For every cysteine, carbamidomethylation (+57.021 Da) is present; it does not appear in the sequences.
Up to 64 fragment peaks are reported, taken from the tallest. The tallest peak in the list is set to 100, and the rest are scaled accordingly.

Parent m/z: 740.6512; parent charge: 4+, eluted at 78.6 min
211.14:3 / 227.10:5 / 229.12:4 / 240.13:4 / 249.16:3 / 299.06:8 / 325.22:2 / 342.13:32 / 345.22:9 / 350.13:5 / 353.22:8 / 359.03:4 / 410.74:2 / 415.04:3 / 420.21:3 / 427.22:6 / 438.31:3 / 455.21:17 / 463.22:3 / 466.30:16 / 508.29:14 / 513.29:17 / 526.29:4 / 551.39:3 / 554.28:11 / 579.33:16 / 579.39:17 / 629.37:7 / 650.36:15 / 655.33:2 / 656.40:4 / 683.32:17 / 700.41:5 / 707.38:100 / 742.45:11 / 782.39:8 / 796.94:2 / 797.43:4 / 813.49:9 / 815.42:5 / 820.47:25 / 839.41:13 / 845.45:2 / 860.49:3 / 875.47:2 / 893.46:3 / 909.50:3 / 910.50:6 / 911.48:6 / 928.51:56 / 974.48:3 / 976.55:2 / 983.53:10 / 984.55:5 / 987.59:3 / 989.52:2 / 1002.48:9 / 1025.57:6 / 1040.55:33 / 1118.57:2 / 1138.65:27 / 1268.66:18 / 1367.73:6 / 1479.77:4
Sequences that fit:
  LPAALLYADPLPEDLVEVGYIGAAYGIR - secure, 99%
Chemical formula: C139H215N31O40
Precursor error: +0.5 ppm
Cleavages seen: 20 of 27
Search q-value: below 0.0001
Organism: Cupriavidus necator
Observed mass: 2958.576 Da
Order not shown by the fragments: L1-P2, P12-D14, E17-V18, G26-R28
Fragment assignments: [(707.38, "y7"), (928.51, "b9"), (1040.55, "y10"), (342.13, "int PED"), (1138.65, "b11"), (820.47, "y8"), (1268.66, "y12"), (455.21, "int LPED"), (579.39, "b6"), (683.32, "int PEDLVE"), (466.30, "b5"), (579.33, "y5"), (650.36, "y6"), (508.29, "y4"), (554.28, "int PEDLV"), (742.45, "b7"), (983.53, "y9"), (345.22, "y3"), (813.49, "b8"), (353.22, "b4"), (629.37, "int PAALLY"), (1025.57, "b10"), (910.50, "b9-H2O"), (1367.73, "y13"), (911.48, "y17 2+"), (350.13, "int YAD"), (227.10, "int PE"), (229.12, "int DL"), (240.13, "int PAA"), (1479.77, "b14"), (551.39, "a6"), (211.14, "b2"), (438.31, "a5"), (463.22, "int LYAD"), (325.22, "a4"), (410.74, "y8 2+")]

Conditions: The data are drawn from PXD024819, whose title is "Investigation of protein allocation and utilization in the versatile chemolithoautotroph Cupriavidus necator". Sample organism: Cupriavidus necator H16. Recorded for this sample: strain: H16 (DSM 428); genome: GCA_000009285.2; material: whole cells; setting: chemostat steady state; medium: minimal medium, ammonium limitation (fructose carbon source); dilution rate: 0.20 per hour. The digest was prepared with trypsin. Note that the data were acquired on Q Exactive HF with HCD fragmentation.